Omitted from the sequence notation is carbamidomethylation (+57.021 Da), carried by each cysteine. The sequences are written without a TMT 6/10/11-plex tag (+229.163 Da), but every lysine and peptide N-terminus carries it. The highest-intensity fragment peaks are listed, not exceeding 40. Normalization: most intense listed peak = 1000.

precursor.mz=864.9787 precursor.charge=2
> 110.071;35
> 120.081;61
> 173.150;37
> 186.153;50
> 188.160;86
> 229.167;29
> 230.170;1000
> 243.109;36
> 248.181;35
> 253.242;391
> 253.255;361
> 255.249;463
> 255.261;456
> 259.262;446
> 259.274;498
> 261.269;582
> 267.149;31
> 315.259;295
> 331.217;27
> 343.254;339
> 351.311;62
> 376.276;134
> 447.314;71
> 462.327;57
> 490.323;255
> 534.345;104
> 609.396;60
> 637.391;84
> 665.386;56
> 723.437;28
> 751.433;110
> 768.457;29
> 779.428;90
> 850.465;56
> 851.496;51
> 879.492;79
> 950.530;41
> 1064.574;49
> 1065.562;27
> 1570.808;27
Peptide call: IFFNQANMSAK, probability 0.99
Formula: C73[13C]8H127N17[15N]2O20S
Explained intensity: 45%
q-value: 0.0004
Residues the ladder does not order: none
Identified fragments: 376.276: y(1); 447.314: y(2); 534.345: y(3); 665.386: y(4); 779.428: y(5); 850.465: y(6); 343.254: b(1); 490.323: b(2); 637.391: b(3); 751.433: b(4); 879.492: b(5); 950.530: b(6); 1064.574: b(7); 315.259: a(1); 462.327: a(2); 609.396: a(3); 723.437: a(4); 851.496: a(5); 120.081: imm F; 230.170: whole tag

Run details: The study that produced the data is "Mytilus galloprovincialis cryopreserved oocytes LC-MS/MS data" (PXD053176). The sample analysed here came from Mytilus galloprovincialis. The protein sample was treated with trypsin for digestion. Acquisition was done on LTQ Orbitrap Elite.